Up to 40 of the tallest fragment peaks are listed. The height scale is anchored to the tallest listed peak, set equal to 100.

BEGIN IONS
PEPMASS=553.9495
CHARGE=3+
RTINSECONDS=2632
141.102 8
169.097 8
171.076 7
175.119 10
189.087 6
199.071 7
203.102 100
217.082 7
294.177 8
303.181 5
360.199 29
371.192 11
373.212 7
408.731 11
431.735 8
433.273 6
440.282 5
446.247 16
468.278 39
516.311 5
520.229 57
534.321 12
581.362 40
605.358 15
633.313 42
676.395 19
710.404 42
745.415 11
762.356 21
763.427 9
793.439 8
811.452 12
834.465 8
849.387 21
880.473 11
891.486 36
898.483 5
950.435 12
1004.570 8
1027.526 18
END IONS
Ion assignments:
y1	175.119
y3	303.181
y4	360.199
y5	520.229
y6	633.313
y7	762.356
y8	849.387
y9	950.435
b1	468.278
b2	581.362
b3	710.404
b4	811.452
b5	898.483
b6	1027.526
b4-H2O	793.439
b5-H2O	880.473
a1	440.282
TS-H2O internal	171.076
TS internal	189.087
SE-H2O internal	199.071
SE internal	217.082
Suggested sequence: [+304.2071]-YIETSELC[+57.0215]GGAR
Match confidence: secure
PTMs: a TMTpro tag on the N-terminus and carbamidomethylation on C8; Molecular formula: C64[13C]7H115N17[15N]2O24S; Calculated mass: 1658.8259 Da; Precursor mass error: +0.5 ppm; Matched intensity: 57%; Bonds covered: 10 of 11; Order taken from the database: G10-A11

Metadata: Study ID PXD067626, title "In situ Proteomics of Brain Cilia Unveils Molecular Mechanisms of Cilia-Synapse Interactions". organism=Mus musculus. The sample: extract: streptavidin-enriched biotinylated proteins; fraction: fraction 3. The proteins were cleaved with trypsin. The spectra were recorded with HCD fragmentation.